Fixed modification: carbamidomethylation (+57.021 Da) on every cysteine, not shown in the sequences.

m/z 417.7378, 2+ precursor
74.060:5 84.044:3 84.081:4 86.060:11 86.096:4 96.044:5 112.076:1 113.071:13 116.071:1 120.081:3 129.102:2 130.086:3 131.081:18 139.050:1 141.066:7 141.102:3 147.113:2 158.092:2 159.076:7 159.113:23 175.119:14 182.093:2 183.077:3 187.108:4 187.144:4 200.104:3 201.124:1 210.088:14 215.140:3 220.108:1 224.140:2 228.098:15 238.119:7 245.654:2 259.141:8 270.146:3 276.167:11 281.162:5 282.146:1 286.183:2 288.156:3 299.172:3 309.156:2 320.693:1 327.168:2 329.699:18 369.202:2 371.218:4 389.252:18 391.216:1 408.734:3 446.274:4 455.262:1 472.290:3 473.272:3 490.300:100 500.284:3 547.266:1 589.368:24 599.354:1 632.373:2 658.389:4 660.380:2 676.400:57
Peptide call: GTSVTLTR
Probability: 99%
Mods: none
Chemical formula: C34H63N11O13
Calculated monoisotopic mass: 833.4607 Da
Matched intensity: 75%
Backbone bonds with an ion: 6 of 7
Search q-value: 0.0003
Residues whose order the peaks leave open: G1-T2
Peak annotations:
  74.060 immonium T
  86.096 immonium L/I
  131.081 a2
  141.066 b2-H2O
  158.092 y1-NH3
  159.076 b2
  159.113 int SV-CO
  175.119 y1
  187.108 int SV
  187.144 int TL-CO
  201.124 int VT
  215.140 int TL
  228.098 b3-H2O
  245.654 y4++
  259.141 y2-NH3
  270.146 int TSV-H2O
  276.167 y2
  286.183 y5-H2O++
  288.156 int TSV
  327.168 b4-H2O
  329.699 y6-H2O++
  389.252 y3
  408.734 precursor-H2O++
  472.290 y4-H2O
  473.272 y4-NH3
  490.300 y4
  589.368 y5
  658.389 y6-H2O
  676.400 y6

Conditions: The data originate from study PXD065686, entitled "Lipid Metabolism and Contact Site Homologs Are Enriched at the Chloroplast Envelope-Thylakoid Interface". The sample originates from Lathyrus oleraceus. Conditions of this sample: material: chloroplast membrane fraction; extract: sucrose gradient membrane fraction, in-gel tryptic digest. Digestion was done with trypsin. Note that the instrument was Orbitrap Eclipse.